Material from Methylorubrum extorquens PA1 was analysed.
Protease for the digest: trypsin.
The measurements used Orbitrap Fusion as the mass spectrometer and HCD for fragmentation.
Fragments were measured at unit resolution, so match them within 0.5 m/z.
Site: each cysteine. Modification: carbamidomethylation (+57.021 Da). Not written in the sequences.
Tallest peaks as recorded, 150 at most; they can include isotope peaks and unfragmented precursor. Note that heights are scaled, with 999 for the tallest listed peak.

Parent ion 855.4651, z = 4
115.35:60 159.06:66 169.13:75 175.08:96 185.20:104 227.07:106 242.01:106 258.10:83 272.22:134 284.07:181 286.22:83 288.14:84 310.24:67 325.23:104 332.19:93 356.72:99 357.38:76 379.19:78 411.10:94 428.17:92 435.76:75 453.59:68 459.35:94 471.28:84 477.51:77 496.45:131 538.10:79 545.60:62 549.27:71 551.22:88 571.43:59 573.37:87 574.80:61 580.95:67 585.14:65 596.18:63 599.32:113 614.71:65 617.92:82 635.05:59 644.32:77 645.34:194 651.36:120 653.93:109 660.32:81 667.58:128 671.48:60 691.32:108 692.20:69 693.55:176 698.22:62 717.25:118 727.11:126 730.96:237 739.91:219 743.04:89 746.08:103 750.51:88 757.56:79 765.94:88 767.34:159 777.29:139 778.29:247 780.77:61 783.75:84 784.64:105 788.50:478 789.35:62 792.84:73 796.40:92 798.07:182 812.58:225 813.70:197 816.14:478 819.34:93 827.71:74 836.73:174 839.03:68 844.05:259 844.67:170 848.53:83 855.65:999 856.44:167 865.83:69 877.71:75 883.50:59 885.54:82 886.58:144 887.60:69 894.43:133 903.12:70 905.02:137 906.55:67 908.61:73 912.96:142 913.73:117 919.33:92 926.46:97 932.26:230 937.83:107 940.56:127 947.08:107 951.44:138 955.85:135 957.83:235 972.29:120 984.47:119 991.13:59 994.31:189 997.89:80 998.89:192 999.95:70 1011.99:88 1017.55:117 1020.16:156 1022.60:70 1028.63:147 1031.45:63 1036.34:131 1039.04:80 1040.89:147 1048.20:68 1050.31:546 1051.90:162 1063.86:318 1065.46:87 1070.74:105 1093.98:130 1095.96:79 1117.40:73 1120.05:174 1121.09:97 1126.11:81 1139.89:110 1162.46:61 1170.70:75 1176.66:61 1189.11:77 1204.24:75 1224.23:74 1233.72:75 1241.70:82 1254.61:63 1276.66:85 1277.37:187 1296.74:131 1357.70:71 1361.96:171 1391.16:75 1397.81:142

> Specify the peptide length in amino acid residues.
Number of residues: 34.

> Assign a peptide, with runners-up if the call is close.
SALPADAAGLAELLSASGHPVPSHVLAEQLEVLR (very high)

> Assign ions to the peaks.
159.06: b2, 175.08: y1, 272.22: b3, 288.14: y2, 757.56: y6, 844.05: y15^2, 886.58: y7, 887.60: y7 M+1, 957.83: y8, 984.47: y18^2, 994.31: y29^3, 1020.16: y19^2, 1050.31: y31^3, 1063.86: y20^2, 1070.74: y9, 1120.05: y21^2, 1176.66: y22^2, 1361.96: y26^2

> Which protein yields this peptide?
Putative Acetyltransferase (TK0001_5167, A0A2N9AWR2), residues 13 to 46; it is shared, with other genes numbering 1.

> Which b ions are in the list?
b2 and b3.